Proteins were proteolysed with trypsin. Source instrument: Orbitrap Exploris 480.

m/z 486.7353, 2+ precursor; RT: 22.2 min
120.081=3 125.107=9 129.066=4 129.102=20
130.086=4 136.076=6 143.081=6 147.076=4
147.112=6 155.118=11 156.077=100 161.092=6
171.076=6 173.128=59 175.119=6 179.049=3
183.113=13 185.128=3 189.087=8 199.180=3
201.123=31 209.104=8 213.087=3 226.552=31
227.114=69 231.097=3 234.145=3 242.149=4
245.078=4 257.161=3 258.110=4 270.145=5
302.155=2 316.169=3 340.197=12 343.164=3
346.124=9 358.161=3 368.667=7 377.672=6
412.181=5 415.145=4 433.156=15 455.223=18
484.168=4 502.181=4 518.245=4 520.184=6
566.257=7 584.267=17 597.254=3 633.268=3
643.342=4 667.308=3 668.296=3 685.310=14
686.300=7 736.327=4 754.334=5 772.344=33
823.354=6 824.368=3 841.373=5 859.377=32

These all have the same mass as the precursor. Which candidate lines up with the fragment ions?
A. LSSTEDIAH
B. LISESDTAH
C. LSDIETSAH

A; LSSTEDIAH. Matched b and y ions: 12 for A, 3 for B and 5 for C.

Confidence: almost certain
Peak labels: {"156.077": "y1+", "161.092": "internal ST-CO", "171.076": "internal ST-H2O", "173.128": "a2+", "183.113": "b2-H2O+", "185.128": "internal IA", "189.087": "internal ST", "201.123": "b2+", "209.104": "y2-H2O+", "213.087": "internal TE-H2O", "227.114": "y2+", "231.097": "internal TE", "245.078": "internal ED", "270.145": "b3-H2O+", "340.197": "y3+", "343.164": "y6++", "346.124": "internal TED", "358.161": "internal EDI", "377.672": "y7-H2O++", "433.156": "internal STED", "455.223": "y4+", "518.245": "b5+", "566.257": "y5-H2O+", "584.267": "y5+", "633.268": "b6+", "667.308": "y6-H2O+", "685.310": "y6+", "754.334": "y7-H2O+", "772.344": "y7+", "841.373": "y8-H2O+", "859.377": "y8+"}